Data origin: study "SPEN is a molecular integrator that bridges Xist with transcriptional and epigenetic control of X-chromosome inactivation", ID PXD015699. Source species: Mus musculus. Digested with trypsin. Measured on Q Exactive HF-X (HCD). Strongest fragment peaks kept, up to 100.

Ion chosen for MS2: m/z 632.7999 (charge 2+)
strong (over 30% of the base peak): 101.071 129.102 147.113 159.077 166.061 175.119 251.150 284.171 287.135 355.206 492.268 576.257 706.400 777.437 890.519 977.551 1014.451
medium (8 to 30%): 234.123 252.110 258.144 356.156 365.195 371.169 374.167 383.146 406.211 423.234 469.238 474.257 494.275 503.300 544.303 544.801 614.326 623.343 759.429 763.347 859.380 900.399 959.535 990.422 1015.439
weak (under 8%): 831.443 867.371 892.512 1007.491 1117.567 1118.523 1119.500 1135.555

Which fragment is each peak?
y1 = 147.11, y3 = 406.21, y6 = 763.35, y7 = 900.40, y8 = 1014.45, y9²⁺ = 576.26, b2 = 251.15, b3 = 365.20, b7 = 859.38, b8 = 990.42, y1-H2O = 129.10, y2-NH3 = 258.14, internal-NHM = 383.15, immonium Q = 101.07

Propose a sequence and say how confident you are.
1) IHNHMPEMQK [confident]
Probably co-isolated: TGQSLATLHAHK, 2+, precursor 632.34. Ions: b2 = 159.08, y2 = 284.17, b3 = 287.14, y3 = 355.21, b4 = 374.17, y4 = 492.27, y6 = 706.40, y7 = 777.44, y8 = 890.52, y9 = 977.55, b11 = 1117.57